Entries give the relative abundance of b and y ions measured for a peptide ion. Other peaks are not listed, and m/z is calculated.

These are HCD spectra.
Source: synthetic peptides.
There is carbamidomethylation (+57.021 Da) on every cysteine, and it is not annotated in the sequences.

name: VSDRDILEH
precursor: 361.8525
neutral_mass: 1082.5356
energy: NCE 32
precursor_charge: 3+
peaks:
  156.077: 1000  # y(1)
  187.108: 10  # b(2)
  285.119: 80  # y(2)
  391.711: 40  # y(6)^2+
  398.203: 35  # y(3)
  449.225: 29  # y(7)^2+
  492.741: 221  # y(8)^2+
  511.287: 9  # y(4)
  573.263: 29  # b(5)
  626.314: 18  # y(5)

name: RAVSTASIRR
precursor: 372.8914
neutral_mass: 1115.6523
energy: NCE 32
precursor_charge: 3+
peaks:
  175.119: 1000  # y(1)
  222.656: 88  # y(3)^2+
  228.146: 186  # b(2)
  266.172: 60  # y(4)^2+
  301.690: 105  # y(5)^2+
  327.214: 382  # b(3)
  331.220: 65  # y(2)
  337.185: 30  # b(7)^2+
  352.214: 82  # y(6)^2+
  395.730: 220  # y(7)^2+
  414.246: 432  # b(4)
  444.304: 42  # y(3)
  445.264: 310  # y(8)^2+
  471.778: 163  # b(9)^2+
  480.783: 1000  # y(9)^2+
  515.294: 598  # b(5)
  531.336: 162  # y(4)
  586.331: 291  # b(6)
  602.373: 76  # y(5)
  673.363: 110  # b(7)
  703.421: 39  # y(6)
  786.447: 84  # b(8)
  790.453: 81  # y(7)
  889.521: 16  # y(8)

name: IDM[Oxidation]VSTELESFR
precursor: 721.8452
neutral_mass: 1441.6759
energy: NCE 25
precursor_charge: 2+
peaks:
  175.119: 33  # y(1)
  229.118: 68  # b(2)
  322.187: 48  # y(2)
  376.154: 514  # b(3)
  409.219: 168  # y(3)
  475.222: 168  # b(4)
  534.272: 23  # y(9)^2+
  538.262: 151  # y(4)
  562.254: 83  # b(5)
  607.790: 218  # y(10)^2+
  651.346: 182  # y(5)
  663.302: 16  # b(6)
  665.303: 95  # y(11)^2+
  780.389: 236  # y(6)
  792.344: 39  # b(7)
  881.436: 322  # y(7)
  905.428: 21  # b(8)
  968.468: 1000  # y(8)
  1034.471: 18  # b(9)
  1067.537: 336  # y(9)
  1214.572: 52  # y(10)
  1329.599: 56  # y(11)

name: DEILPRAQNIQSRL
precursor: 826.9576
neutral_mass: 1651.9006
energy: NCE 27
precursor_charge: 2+
peaks:
  245.077: 150  # b(2)
  358.161: 211  # b(3)
  591.839: 104  # y(10)^2+
  648.381: 32  # y(11)^2+
  704.923: 351  # y(12)^2+
  730.421: 33  # y(6)
  761.410: 159  # b(13)^2+
  769.444: 1000  # y(13)^2+
  795.436: 51  # b(7)
  923.495: 29  # b(8)
  929.516: 45  # y(8)
  1037.537: 32  # b(9)
  1278.680: 35  # b(11)

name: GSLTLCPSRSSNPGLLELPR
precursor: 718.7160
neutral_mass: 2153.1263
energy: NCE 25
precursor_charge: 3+
peaks:
  145.061: 15  # b(2)
  175.119: 15  # y(1)
  258.145: 50  # b(3)
  272.172: 50  # y(2)
  359.193: 212  # b(4)
  385.256: 70  # y(3)
  447.774: 416  # y(8)^2+
  472.277: 94  # b(5)
  504.795: 32  # y(9)^2+
  514.298: 168  # y(4)
  530.266: 6  # b(10)^2+
  573.782: 7  # b(11)^2+
  627.382: 228  # y(5)
  630.804: 38  # b(12)^2+
  632.307: 63  # b(6)
  669.878: 19  # y(12)^2+
  707.841: 57  # b(14)^2+
  740.466: 70  # y(6)
  761.920: 918  # y(14)^2+
  764.383: 55  # b(15)^2+
  797.488: 67  # y(7)
  820.925: 30  # b(16)^2+
  841.936: 1000  # y(15)^2+
  885.446: 25  # b(17)^2+
  894.541: 202  # y(8)
  898.478: 431  # y(16)^2+
  949.002: 283  # y(17)^2+
  1005.544: 24  # y(18)^2+
  1008.584: 30  # y(9)
  1146.557: 17  # b(11)
  1260.600: 102  # b(12)

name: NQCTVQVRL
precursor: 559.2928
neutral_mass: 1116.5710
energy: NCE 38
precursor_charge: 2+
peaks:
  132.102: 15  # y(1)
  243.109: 233  # b(2)
  258.169: 7  # y(4)^2+
  288.203: 193  # y(2)
  307.703: 7  # y(5)^2+
  387.271: 197  # y(3)
  403.139: 55  # b(3)
  515.330: 517  # y(4)
  614.398: 382  # y(5)
  715.446: 631  # y(6)
  875.477: 1000  # y(7)
  1003.535: 17  # y(8)

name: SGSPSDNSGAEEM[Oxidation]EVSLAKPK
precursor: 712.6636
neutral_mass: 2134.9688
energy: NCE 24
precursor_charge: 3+
peaks:
  145.061: 107  # b(2)
  147.113: 11  # y(1)
  232.093: 233  # b(3)
  244.166: 85  # y(2)
  329.146: 18  # b(4)
  371.745: 18  # y(7)^2+
  372.261: 34  # y(3)
  416.178: 16  # b(5)
  443.298: 39  # y(4)
  509.784: 39  # y(9)^2+
  556.382: 20  # y(5)
  574.305: 33  # y(10)^2+
  638.826: 11  # y(11)^2+
  643.414: 181  # y(6)
  674.345: 14  # y(12)^2+
  702.856: 50  # y(13)^2+
  742.482: 38  # y(7)
  746.372: 82  # y(14)^2+
  803.393: 139  # y(15)^2+
  860.907: 243  # y(16)^2+
  871.525: 37  # y(8)
  904.423: 324  # y(17)^2+
  952.949: 1000  # y(18)^2+
  996.465: 68  # y(19)^2+
  1018.560: 18  # y(9)
  1024.976: 22  # y(20)^2+
  1118.423: 10  # b(12)
  1147.603: 14  # y(10)

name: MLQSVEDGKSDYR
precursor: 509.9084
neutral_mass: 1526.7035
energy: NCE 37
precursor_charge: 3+
peaks:
  175.119: 86  # y(1)
  245.132: 69  # b(2)
  334.672: 18  # y(5)^2+
  338.182: 1000  # y(2)
  363.182: 62  # y(6)^2+
  373.190: 13  # b(3)
  420.696: 45  # y(7)^2+
  453.209: 36  # y(3)
  485.217: 58  # y(8)^2+
  534.751: 30  # y(9)^2+
  540.241: 203  # y(4)
  578.267: 56  # y(10)^2+
  642.297: 15  # y(11)^2+
  668.336: 35  # y(5)
  725.358: 268  # y(6)
  840.385: 182  # y(7)
  969.427: 223  # y(8)
  1068.496: 63  # y(9)
  1155.528: 89  # y(10)

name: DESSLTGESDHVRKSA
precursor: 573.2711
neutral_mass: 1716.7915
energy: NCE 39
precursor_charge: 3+
peaks:
  177.087: 59  # y(2)
  245.077: 1000  # b(2)
  305.182: 125  # y(3)
  332.109: 114  # b(3)
  349.209: 208  # y(6)^2+
  406.722: 35  # y(7)^2+
  450.238: 211  # y(8)^2+
  461.283: 335  # y(4)
  514.760: 89  # y(9)^2+
  543.270: 483  # y(10)^2+
  560.352: 319  # y(5)
  593.794: 838  # y(11)^2+
  650.336: 203  # y(12)^2+
  693.852: 137  # y(13)^2+
  697.410: 624  # y(6)
  737.368: 164  # y(14)^2+
  812.437: 156  # y(7)
  899.469: 449  # y(8)
  1028.512: 114  # y(9)
  1085.533: 425  # y(10)
  1186.581: 323  # y(11)

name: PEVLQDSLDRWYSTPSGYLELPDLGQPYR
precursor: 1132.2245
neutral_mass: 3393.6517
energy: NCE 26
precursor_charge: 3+
peaks:
  175.119: 35  # y(1)
  227.103: 297  # b(2)
  326.171: 330  # b(3)
  338.182: 8  # y(2)
  435.235: 180  # y(3)
  439.255: 93  # b(4)
  473.243: 113  # y(8)^2+
  529.785: 60  # y(9)^2+
  563.294: 28  # y(4)
  567.314: 71  # b(5)
  577.296: 37  # b(10)^2+
  620.315: 117  # y(5)
  650.848: 8  # y(11)^2+
  670.336: 71  # b(11)^2+
  682.341: 82  # b(6)
  732.380: 18  # y(12)^2+
  733.399: 217  # y(6)
  751.867: 67  # b(12)^2+
  769.373: 17  # b(7)
  795.383: 58  # b(13)^2+
  845.907: 64  # b(14)^2+
  848.426: 49  # y(7)
  852.933: 276  # y(15)^2+
  882.457: 7  # b(8)
  894.434: 20  # b(15)^2+
  903.457: 50  # y(16)^2+
  937.950: 30  # b(16)^2+
  945.479: 1000  # y(8)
  946.973: 17  # y(17)^2+
  966.460: 57  # b(17)^2+
  997.484: 43  # b(9)
  1028.505: 8  # y(18)^2+
  1047.992: 96  # b(18)^2+
  1058.563: 247  # y(9)
  1104.534: 86  # b(19)^2+
  1121.544: 7  # y(19)^2+
  1153.585: 32  # b(10)
  1169.055: 122  # b(20)^2+
  1187.605: 245  # y(10)
  1199.595: 42  # y(20)^2+
  1225.597: 102  # b(21)^2+
  1257.108: 21  # y(21)^2+
  1300.690: 150  # y(11)
  1331.637: 9  # b(23)^2+
  1339.664: 48  # b(11)
  1357.167: 52  # y(23)^2+
  1414.680: 49  # y(24)^2+
  1463.753: 38  # y(12)
  1478.709: 57  # y(25)^2+
  1480.719: 11  # b(26)^2+
  1502.727: 86  # b(12)
  1520.774: 44  # y(13)
  1535.251: 47  # y(26)^2+
  1584.786: 33  # y(27)^2+
  1589.759: 44  # b(13)
  1607.806: 24  # y(14)
  1690.807: 147  # b(14)
  1704.859: 119  # y(15)
  1892.939: 16  # y(17)

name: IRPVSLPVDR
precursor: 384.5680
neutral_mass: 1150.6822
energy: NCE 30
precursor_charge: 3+
peaks:
  175.119: 266  # y(1)
  243.637: 424  # y(4)^2+
  270.192: 104  # b(2)
  277.176: 13  # b(5)^2+
  290.146: 124  # y(2)
  389.214: 315  # y(3)
  466.314: 81  # b(4)
  486.267: 1000  # y(4)
  553.346: 548  # b(5)
  666.430: 132  # b(6)